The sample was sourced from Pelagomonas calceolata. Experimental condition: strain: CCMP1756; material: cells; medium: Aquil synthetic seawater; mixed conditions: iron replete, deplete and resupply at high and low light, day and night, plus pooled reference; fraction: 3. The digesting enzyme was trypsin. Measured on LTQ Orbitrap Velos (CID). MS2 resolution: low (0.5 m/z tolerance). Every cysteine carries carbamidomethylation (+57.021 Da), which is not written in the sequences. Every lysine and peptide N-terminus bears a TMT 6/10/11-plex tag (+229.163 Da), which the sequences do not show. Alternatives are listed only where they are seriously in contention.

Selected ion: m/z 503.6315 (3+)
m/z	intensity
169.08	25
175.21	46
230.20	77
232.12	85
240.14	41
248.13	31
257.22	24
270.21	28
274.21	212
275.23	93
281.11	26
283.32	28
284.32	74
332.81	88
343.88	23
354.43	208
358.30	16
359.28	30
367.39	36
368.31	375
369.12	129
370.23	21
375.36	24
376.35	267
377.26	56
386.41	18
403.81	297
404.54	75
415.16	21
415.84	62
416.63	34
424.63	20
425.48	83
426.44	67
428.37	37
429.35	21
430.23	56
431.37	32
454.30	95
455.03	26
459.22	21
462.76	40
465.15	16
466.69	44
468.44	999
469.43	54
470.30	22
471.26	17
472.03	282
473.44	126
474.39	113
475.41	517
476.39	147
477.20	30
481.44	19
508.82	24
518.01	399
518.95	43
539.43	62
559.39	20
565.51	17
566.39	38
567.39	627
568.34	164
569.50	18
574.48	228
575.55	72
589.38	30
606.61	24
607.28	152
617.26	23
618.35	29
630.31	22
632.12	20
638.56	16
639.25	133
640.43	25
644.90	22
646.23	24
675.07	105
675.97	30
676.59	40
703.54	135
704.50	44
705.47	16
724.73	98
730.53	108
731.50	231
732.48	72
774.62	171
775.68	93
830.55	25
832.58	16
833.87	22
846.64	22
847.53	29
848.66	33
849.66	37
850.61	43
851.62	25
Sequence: EAHPAAEVVK
Reliability: 99%
Modified residues: only the fixed ones
Precursor mass error: -2.5 ppm
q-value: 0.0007
Order taken from the database: E1-A2
Marked peaks: 332.81 = b(4)++, 368.31 = b(5)++, 376.35 = y(1), 377.26 = y(1) iso1, 403.81 = b(6)++, 430.23 = b(2), 468.44 = b(7)++, 472.03 = y(7)++, 475.41 = y(2), 476.39 = y(2) iso1, 518.01 = b(8)++, 539.43 = a(3), 567.39 = b(3) or b(9)++, 574.48 = y(3), 575.55 = y(3) iso1, 703.54 = y(4), 704.50 = y(4) iso1, 774.62 = y(5), 775.68 = y(5) iso1